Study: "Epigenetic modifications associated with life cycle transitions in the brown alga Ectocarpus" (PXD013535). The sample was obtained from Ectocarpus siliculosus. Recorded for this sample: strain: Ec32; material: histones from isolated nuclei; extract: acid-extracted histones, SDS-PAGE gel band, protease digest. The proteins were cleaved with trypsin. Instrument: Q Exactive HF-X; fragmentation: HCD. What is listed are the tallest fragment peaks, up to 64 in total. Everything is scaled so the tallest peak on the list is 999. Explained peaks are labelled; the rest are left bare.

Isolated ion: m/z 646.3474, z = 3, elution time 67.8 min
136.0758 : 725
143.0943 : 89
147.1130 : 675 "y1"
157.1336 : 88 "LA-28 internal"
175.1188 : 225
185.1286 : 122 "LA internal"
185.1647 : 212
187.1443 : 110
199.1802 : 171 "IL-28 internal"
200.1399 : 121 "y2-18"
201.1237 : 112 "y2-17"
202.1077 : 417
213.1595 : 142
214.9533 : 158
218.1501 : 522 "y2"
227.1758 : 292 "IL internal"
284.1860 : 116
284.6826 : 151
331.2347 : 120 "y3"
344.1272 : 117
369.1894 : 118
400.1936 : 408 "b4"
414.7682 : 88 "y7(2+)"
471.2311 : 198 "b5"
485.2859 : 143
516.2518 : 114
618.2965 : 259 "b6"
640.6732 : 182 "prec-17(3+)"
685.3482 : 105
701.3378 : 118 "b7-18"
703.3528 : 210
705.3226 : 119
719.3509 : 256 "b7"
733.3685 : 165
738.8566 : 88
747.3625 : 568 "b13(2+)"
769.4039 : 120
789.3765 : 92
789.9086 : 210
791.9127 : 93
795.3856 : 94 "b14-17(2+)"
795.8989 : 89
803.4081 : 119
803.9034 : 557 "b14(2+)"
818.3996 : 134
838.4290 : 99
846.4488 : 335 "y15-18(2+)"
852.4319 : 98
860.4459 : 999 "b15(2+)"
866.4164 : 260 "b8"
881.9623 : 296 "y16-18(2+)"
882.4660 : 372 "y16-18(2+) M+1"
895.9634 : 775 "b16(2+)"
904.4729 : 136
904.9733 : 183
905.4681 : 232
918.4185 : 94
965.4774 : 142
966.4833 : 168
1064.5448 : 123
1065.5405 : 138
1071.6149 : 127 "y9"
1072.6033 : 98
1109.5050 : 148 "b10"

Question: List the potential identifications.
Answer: RAGDAFTFNEVREILAK, 99%

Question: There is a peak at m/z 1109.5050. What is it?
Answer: m/z 1109.5050 is assigned as b10, that is, the first 10 residues (RAGDAFTFNE), charge 1+.

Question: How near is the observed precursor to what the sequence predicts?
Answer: Error in ppm: +1.9 (calculated m/z 646.3462).

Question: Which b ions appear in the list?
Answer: b4, b5, b6, b7, b8, b10, b13, b14, b15 and b16.

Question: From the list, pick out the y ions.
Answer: y1, y2, y3, y7 and y9.